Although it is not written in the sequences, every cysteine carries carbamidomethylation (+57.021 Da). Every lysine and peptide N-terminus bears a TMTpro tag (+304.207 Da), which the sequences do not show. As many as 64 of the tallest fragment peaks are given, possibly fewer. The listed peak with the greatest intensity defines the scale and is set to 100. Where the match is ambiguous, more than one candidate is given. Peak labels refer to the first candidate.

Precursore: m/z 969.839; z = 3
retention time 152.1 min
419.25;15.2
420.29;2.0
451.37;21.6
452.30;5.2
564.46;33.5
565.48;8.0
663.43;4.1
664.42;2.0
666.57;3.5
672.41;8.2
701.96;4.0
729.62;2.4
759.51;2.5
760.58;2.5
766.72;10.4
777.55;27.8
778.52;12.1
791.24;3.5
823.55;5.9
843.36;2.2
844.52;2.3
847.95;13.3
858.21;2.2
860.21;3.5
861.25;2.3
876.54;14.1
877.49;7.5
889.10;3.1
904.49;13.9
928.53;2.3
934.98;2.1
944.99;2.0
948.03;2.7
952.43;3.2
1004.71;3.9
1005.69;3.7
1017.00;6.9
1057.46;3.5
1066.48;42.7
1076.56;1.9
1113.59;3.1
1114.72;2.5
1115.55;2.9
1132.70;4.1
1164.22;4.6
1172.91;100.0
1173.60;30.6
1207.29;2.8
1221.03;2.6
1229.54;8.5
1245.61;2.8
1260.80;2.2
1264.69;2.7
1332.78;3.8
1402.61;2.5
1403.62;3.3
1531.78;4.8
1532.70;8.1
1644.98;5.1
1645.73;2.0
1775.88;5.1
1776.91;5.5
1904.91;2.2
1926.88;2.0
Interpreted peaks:
1172.91	b20++
1066.48	b18++
564.46	y2
777.55	y4
451.37	y1
419.25	b1
876.54	y5
778.52	y4 isotope
766.72	b13++
1229.54	b21++
672.41	b4
565.48	y2 isotope
877.49	y5 isotope
452.30	y1 isotope
1775.88	b15
1531.78	b13
663.43	y3
1132.70	y7
701.96	b12++
1004.71	y6
666.57	b11++
952.43	b16++
889.10	y13++
1113.59	b9-H2O
759.51	y4-H2O
1402.61	b12
844.52	b6
420.29	b1 isotope
664.42	y3 isotope
Peptide: NPGVGN(deam)GDDEAAELMQQVNVLK
ID confidence: 90%
Not ruled out: nothing close
PTMs: deamidation on N6
Chemical formula: C111[13C]14H205N29[15N]4O43S
Bonds covered: 14 of 21
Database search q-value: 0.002
Observed mass: 2906.495 Da
Order taken from the database: P2-V4, G5-N6, G7-D9, E10-A11, L14-M15

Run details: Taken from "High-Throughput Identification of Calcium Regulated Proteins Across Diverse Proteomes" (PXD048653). The sample was sourced from Homo sapiens. Sample conditions: strain: HEK293T; material: cell lysate, soluble fraction after heating; treatment: thermal gradient 42-62 °C (PISA); fraction: 2. The proteins were cleaved with trypsin. Acquired on Orbitrap Eclipse with CID. Expect fragment mass errors of up to 0.5 m/z.